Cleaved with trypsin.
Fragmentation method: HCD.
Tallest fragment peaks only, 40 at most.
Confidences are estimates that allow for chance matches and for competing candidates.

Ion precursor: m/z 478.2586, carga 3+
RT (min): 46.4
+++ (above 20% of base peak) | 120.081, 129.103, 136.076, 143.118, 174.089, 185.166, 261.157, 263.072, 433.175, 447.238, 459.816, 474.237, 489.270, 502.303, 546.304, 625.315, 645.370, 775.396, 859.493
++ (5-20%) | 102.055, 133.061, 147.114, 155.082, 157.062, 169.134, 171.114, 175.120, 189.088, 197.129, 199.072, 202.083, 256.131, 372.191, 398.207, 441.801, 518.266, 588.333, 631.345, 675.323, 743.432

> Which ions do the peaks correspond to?
y1 = 175.12, y4 = 447.24, y5 = 546.30, y6 = 645.37, b2 = 202.08, b4 = 398.21, b6 = 675.32, a2 = 174.09, int VANS = 372.19, int PVYN = 474.24, immonium Y = 136.08

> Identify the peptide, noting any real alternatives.
* NSPVYNIVVANSR (0.99)

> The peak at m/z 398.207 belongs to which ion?
For m/z 398.207, the assignment is b4: the first 4 residues (NSPV), charge 1+.